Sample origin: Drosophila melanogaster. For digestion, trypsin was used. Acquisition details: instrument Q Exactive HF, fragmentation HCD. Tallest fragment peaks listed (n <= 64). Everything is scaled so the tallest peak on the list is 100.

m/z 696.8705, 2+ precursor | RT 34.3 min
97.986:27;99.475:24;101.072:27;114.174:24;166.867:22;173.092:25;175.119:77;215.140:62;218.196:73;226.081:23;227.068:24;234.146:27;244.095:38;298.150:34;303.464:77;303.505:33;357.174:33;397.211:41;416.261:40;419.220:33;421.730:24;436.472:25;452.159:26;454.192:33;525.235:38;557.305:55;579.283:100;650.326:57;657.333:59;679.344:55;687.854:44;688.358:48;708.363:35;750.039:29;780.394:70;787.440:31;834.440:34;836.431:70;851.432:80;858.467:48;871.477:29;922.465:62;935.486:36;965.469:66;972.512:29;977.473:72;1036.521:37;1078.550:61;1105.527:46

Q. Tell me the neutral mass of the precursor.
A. First m/z − 1.00728, then × 2: 1391.726 Da.

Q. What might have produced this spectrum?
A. GTRLEQYEQIR
ID confidence: highly likely
Other contenders: nothing close

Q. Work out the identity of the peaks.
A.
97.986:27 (unassigned);99.475:24 (unassigned);101.072:27 (immonium Q);114.174:24 (unassigned);166.867:22 (unassigned);173.092:25 (unassigned);175.119:77 (y1);215.140:62 (unassigned);218.196:73 (unassigned);226.081:23 (unassigned);227.068:24 (unassigned);234.146:27 (unassigned);244.095:38 (unassigned);298.150:34 (b3-NH3);303.464:77 (unassigned);303.505:33 (unassigned);357.174:33 (unassigned);397.211:41 (unassigned);416.261:40 (y3);419.220:33 (unassigned);421.730:24 (unassigned);436.472:25 (unassigned);452.159:26 (unassigned);454.192:33 (unassigned);525.235:38 (unassigned);557.305:55 (b5);579.283:100 (unassigned);650.326:57 (unassigned);657.333:59 (unassigned);679.344:55 (unassigned);687.854:44 (precursor-H2O++);688.358:48 (precursor-NH3++);708.363:35 (y5);750.039:29 (unassigned);780.394:70 (unassigned);787.440:31 (unassigned);834.440:34 (unassigned);836.431:70 (y6);851.432:80 (unassigned);858.467:48 (unassigned);871.477:29 (unassigned);922.465:62 (unassigned);935.486:36 (unassigned);965.469:66 (y7);972.512:29 (unassigned);977.473:72 (b8);1036.521:37 (unassigned);1078.550:61 (y8);1105.527:46 (b9)

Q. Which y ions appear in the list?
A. y1, y3, y5, y6, y7 and y8.